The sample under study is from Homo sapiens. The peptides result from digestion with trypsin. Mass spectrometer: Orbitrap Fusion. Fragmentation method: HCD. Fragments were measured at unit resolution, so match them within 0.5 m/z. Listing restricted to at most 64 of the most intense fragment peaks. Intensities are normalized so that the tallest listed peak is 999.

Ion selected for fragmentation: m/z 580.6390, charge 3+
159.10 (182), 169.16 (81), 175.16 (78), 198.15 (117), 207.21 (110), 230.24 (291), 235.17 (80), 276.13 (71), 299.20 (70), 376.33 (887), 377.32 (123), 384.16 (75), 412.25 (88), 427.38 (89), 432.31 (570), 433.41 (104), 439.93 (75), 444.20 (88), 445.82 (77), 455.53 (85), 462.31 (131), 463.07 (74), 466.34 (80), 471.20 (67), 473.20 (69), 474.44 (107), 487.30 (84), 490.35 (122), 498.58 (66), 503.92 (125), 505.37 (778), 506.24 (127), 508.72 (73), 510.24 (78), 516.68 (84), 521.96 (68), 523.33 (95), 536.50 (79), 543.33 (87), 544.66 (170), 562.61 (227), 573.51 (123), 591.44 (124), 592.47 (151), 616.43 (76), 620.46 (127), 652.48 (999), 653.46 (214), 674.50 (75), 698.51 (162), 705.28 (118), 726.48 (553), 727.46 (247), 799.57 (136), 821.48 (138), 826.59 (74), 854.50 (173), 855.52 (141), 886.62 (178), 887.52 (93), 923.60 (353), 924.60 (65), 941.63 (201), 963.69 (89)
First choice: (tmt)-SDFFQSFFEK(tmt) - very strong
Mods: a TMT 6/10/11-plex tag on the N-terminus and a TMT 6/10/11-plex tag on K10 | Formula: C78[13C]8H120N14[15N]2O22 | Calculated mass: 1738.8972 Da | Error: -1.2 ppm | Share of listed intensity explained: 53% | Bond coverage: 7 of 9 | Protein match: Poly(A) polymerase gamma (PAPOLG, Q9BWT3) | Protein positions: 126-135 | Neutral mass: 1738.895 Da
Peak annotations: 652.48 (y3) | 376.33 (y1) | 505.37 (y2) | 432.31 (b2) | 726.48 (b4) | 727.46 (b4 isotope) | 653.46 (y3 isotope) | 941.63 (b6) | 886.62 (y5) | 854.50 (b5) | 698.51 (a4) | 799.57 (y4) | 462.31 (b6-H2O++) | 506.24 (y2 isotope) | 377.32 (y1 isotope) | 433.41 (b2 isotope) | 887.52 (y5 isotope)